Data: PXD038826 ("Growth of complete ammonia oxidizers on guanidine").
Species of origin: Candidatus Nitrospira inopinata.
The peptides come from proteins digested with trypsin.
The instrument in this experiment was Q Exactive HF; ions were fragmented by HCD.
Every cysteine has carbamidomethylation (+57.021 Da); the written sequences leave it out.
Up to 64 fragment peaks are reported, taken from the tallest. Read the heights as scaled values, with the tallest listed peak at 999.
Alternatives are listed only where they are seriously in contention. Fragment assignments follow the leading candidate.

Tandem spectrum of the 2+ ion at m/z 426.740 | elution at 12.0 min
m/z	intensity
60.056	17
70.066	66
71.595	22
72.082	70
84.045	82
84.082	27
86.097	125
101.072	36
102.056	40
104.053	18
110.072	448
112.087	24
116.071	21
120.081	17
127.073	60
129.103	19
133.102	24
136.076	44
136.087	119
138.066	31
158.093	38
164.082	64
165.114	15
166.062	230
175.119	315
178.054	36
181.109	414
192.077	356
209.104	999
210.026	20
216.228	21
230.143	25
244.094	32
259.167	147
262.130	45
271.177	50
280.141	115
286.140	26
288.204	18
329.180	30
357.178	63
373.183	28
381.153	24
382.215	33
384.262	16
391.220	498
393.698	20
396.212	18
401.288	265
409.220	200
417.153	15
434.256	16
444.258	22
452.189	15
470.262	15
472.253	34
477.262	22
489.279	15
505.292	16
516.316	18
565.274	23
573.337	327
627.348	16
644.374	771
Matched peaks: y1 +R = 175.119, y2 +I = 288.204, y3 +L = 401.288, y4 +D = 516.316, y5 +G = 573.337, y6 +A = 644.374, y7(2+) +H = 391.220, b2 +AH = 209.104, b3 +A = 280.141, b5 +GD = 452.189, b6 +L = 565.274, y1-NH3 = 158.093, y2-NH3 = 271.177, y3-NH3 = 384.262, y6-NH3 = 627.348, y7-H2O(2+) = 382.215, b3-H2O = 262.130, a2 = 181.109, internal AGD = 244.094, internal GDL = 286.140, internal AGDL = 357.178, internal HAGD = 381.153, Imm-L/I = 86.097, Imm-H = 110.072, Imm-R-NH3 = 112.087
Possible sequences:
#1 AHAGDLIR, probability 0.99
Chemical formula: C36H61N13O11; Bond coverage: 7 of 7; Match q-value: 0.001; Source protein: Multicopper oxidase (NITINOP_1014, A0A0S4KPR2); Residues: 1374-1381; Neutral mass: 851.465 Da; Order taken from the database: none